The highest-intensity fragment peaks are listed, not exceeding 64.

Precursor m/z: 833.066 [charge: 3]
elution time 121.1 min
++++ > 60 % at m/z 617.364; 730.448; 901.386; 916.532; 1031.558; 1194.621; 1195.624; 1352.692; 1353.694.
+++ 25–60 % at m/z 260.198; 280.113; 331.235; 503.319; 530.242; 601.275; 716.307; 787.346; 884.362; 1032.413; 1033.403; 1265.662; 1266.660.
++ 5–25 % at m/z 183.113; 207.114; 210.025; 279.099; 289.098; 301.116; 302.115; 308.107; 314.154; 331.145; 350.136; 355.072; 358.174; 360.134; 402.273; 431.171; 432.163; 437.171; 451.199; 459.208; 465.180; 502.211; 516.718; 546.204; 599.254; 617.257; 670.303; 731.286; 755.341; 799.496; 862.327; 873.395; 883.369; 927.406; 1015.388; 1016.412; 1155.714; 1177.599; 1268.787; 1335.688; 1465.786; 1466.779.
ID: VAC(cam)QAADANMLSAYDWLNTAALK [0.99]
Mods: carbamidomethylation on C3
Molecular formula: C108H169N29O35S2
Monoisotopic mass: 2496.1777 Da
Backbone bonds with an ion: 19 of 22
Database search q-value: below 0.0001
Precursor neutral mass: 2496.176 Da
Order taken from the database: V1-C3, L22-K23
Peak labels:
- y2, 260.198
- int(YD), 279.099
- int(C(cam)Q), 289.098
- int(DAN), 301.116
- int(DW), 302.115
- b3, 331.145
- y3, 331.235
- int(AYD), 350.136
- int(NTAA), 358.174
- int(AC(cam)Q), 360.134
- y4, 402.273
- int(AC(cam)QA), 431.171
- int(SAYD), 437.171
- b4, 459.208
- int(YDW), 465.180
- y5, 503.319
- b5, 530.242
- b6, 601.275
- y6, 617.364
- b7, 716.307
- y7, 730.448
- b8, 787.346
- a9, 873.395
- b9-H2O, 883.369
- b9-NH3, 884.362
- b9, 901.386
- y8, 916.532
- y9, 1031.558
- y10-NH3, 1177.599
- y10, 1194.621
- y10 M+1, 1195.624
- y11, 1265.662
- y11 M+1, 1266.660
- y12, 1352.692
- y12 M+1, 1353.694
- y13, 1465.786
- y13 M+1, 1466.779

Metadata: The peptides come from proteins digested with trypsin. Instrument of acquisition: Q Exactive.